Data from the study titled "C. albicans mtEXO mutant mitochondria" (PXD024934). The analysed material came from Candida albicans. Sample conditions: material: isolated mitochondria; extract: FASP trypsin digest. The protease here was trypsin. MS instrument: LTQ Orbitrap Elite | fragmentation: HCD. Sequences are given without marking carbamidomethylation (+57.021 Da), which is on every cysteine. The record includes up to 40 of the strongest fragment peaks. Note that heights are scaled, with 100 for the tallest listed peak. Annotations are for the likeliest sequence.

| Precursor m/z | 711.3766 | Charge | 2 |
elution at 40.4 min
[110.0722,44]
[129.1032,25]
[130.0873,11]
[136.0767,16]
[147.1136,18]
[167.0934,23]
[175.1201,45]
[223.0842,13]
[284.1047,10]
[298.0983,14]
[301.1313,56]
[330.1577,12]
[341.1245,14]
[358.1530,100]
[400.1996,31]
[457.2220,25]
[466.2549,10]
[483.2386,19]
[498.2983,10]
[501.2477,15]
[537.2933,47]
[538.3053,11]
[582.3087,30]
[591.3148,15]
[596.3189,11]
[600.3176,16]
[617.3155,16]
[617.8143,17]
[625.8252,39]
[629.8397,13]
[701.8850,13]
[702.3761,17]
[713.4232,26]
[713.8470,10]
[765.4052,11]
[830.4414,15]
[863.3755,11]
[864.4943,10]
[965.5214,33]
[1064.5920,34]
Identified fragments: 129.1032 (y1-H2O), 130.0873 (y1-NH3), 147.1136 (y1), 537.2933 (y4), 702.3761 (parent-H2O 2+), 765.4052 (y6), 1064.5920 (y8)
Top candidate: QQTWILDFKDK
Match probability: 90%
Molecular formula: C66H100N16O19 | Precursor error: +2.5 ppm | Bond coverage: 4 of 10 | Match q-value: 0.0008 | Protein: Oleate-induced peroxisomal protein POX18 (POX18, A0A1D8PCH9) | Taxon: Candida albicans | Measured neutral mass: 1420.739 Da | Stretches of unproven order: Q1-T3, W4-I5, L6-D7, F8-D10